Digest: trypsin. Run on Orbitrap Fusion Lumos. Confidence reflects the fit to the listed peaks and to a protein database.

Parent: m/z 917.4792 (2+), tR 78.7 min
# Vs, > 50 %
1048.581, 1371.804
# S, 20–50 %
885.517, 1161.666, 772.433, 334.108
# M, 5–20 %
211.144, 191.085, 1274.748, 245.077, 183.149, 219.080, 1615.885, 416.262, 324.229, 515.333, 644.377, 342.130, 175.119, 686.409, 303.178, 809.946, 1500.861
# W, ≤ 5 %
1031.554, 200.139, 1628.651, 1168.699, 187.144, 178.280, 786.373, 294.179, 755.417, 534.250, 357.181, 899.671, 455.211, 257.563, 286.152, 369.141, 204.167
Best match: SMDEPLLYLQQ[Deamidated]VLQR (confidence 98%)
Molecular formula: C81H132N20O26S; Mass error: +5.2 ppm; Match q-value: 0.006; Precursor neutral mass: 1832.944 Da; Order taken from the database: S1-M2
Marked peaks: y1 = 175.119, y2 = 303.178, y3 = 416.262, y4 = 515.333, y5 = 644.377, y6 = 772.433, y7 = 885.517, y8 = 1048.581, y9 = 1161.666, y10 = 1274.748, y11 = 1371.804, y11(2+) = 686.409, y12 = 1500.861, y13 = 1615.885, b2 = 219.080, b3 = 334.108, b7 = 786.373, y2-NH3 = 286.152, y8-NH3 = 1031.554, a2 = 191.085, internal PL-CO = 183.149, internal PL = 211.144, internal DE = 245.077, internal PLL = 324.229, internal DEP = 342.130